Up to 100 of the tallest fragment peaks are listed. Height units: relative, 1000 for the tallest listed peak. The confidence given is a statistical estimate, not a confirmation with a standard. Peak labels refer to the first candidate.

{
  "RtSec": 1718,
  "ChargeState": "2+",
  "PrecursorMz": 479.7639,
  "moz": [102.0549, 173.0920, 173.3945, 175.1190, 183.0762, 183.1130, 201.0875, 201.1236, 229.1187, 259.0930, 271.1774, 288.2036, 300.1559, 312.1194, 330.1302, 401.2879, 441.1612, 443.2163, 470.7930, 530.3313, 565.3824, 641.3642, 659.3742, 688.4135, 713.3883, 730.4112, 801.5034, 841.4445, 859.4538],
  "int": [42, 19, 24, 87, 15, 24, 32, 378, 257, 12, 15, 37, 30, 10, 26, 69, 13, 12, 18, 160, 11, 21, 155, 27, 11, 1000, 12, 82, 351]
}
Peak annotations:
- y6, 730.4112
- a2, 201.1236
- y7, 859.4538
- b2, 229.1187
- y4, 530.3313
- y5, 659.3742
- y1, 175.1190
- y7-H2O, 841.4445
- y3, 401.2879
- immonium E, 102.0549
- y2, 288.2036
- internal-EA, 201.0875
- b3, 300.1559
- internal-EAE, 330.1302
- y5-H2O, 641.3642
- internal-EA-CO, 173.0920
- y2-NH3, 271.1774
- internal-EA-H2O, 183.0762
- internal-AEQ[Deamidated]L, 443.2163
- internal-EQ[Deamidated], 259.0930
- y6-NH3, 713.3883
- internal-EAE-H2O, 312.1194
Top hit: VEAEQ[Deamidated]LLR
Estimated probability: 99%
Precursor mass error: +0.1 ppm; From protein: NAD-specific glutamate dehydrogenase (gdhB, A0A0D8FYP6)

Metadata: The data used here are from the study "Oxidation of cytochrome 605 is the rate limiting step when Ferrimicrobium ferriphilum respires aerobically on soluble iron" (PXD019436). The origin of the sample is Ferrimicrobium acidiphilum DSM 19497. Recorded for this sample: run type: fraction series; strain: DSM 19497; material: cells; fraction: basic reverse phase fraction 04. Protein digestion was performed with trypsin. Acquisition details: instrument Orbitrap Fusion, fragmentation HCD.